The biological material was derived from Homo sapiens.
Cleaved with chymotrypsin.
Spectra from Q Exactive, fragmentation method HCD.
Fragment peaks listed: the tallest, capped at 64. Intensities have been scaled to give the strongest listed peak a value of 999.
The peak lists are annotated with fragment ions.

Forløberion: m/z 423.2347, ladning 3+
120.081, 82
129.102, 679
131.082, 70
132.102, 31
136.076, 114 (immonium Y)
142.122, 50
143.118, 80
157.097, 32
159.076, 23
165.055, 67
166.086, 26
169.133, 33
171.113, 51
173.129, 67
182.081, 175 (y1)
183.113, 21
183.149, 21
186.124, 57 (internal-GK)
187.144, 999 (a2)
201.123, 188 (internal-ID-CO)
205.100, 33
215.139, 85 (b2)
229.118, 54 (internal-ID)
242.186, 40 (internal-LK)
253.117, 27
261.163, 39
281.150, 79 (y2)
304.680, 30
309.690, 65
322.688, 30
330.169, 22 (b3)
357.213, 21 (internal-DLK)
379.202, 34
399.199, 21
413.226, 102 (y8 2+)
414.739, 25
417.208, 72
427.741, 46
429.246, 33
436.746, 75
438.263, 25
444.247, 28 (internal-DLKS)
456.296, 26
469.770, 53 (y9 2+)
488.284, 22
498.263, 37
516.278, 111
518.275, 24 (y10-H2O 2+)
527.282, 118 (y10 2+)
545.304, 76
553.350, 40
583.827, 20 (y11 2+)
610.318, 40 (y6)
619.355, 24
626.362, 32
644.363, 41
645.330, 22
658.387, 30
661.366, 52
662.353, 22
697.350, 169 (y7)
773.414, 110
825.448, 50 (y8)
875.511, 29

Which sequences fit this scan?
TIDLKSGSGKVY
Est. probability: 99%

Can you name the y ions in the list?
y1, y2, y6, y7, y8, y9, y10 and y11.

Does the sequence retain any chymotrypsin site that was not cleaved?
The missed-cleavage count is 1, with no cut after L4.

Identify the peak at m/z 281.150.
That's y2 at m/z 281.150, in other words the last 2 residues (VY), charge 1+.

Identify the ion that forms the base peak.
It is a2 at m/z 187.144: the first 2 residues (TI), charge 1+, minus CO.